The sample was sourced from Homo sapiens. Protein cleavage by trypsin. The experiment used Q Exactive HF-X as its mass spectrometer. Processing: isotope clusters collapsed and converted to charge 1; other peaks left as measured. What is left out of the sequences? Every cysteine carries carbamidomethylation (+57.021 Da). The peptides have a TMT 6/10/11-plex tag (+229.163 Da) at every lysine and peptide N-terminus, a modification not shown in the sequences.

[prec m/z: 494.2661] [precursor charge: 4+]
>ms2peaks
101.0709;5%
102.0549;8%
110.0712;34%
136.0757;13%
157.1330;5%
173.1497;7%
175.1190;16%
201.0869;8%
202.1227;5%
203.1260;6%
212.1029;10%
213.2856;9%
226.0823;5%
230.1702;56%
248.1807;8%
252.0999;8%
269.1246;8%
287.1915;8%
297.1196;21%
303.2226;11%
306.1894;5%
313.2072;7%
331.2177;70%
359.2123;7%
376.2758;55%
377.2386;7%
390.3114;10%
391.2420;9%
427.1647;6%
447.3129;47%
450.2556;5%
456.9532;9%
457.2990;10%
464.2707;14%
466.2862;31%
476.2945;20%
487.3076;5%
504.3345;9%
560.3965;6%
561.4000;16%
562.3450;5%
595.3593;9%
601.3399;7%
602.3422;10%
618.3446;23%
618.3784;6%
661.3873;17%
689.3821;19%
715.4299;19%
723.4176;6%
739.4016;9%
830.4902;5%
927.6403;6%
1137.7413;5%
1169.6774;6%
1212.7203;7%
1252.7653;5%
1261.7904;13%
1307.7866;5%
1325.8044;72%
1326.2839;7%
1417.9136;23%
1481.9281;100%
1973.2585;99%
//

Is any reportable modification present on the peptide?
No modification to report.

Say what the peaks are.
101.07  immonium Q
230.17  cleaved tag
376.28  y1
377.24  b1
464.27  b2
487.31  y2-NH3
504.33  y2
618.34  b4
618.38  y3
661.39  a5
689.38  b5
715.43  y4

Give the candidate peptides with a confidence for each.
FSPGAPGGSGSQPNQK, very strong, 99%

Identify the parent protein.
Zyxin (ZYX, Q15942), residues 280 to 295.